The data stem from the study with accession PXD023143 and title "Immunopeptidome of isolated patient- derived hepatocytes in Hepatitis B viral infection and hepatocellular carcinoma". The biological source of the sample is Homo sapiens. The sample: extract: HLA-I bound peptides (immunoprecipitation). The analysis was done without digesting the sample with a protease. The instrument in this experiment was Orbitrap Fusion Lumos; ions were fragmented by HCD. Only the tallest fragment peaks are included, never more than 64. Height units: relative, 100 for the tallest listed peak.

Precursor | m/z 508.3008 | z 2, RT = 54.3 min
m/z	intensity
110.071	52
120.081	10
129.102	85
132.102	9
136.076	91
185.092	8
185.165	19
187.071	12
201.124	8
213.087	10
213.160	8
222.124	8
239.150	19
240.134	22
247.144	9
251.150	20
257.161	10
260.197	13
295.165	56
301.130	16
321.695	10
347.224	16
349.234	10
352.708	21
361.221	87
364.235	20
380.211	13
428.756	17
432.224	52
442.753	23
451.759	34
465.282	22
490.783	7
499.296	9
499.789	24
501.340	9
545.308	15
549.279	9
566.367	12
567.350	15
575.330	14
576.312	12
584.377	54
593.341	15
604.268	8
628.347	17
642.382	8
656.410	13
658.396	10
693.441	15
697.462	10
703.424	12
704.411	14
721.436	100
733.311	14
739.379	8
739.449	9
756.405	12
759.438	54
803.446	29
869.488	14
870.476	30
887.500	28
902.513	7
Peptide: KQTLLHYL
Estimated confidence: low
Alternative assignments: KQTLLHYI [low]
These differ only by I and L, which have the same mass.
Fragment ions, assuming the first: {"110.071": "imm. H", "132.102": "y1", "136.076": "imm. Y", "239.150": "b2-H2O", "240.134": "b2-NH3", "251.150": "int LH", "257.161": "b2", "295.165": "y2", "301.130": "int HY", "352.708": "b6-NH3++", "361.221": "b6++", "364.235": "int LLH", "432.224": "y3", "442.753": "b7++", "465.282": "int TLLH", "499.296": "p-H2O++", "499.789": "p-NH3++", "545.308": "y4", "566.367": "b5-H2O", "567.350": "b5-NH3", "584.377": "b5", "658.396": "y5", "693.441": "a6", "703.424": "b6-H2O", "704.411": "b6-NH3", "721.436": "b6", "759.438": "y6", "869.488": "y7-H2O", "870.476": "y7-NH3", "887.500": "y7"}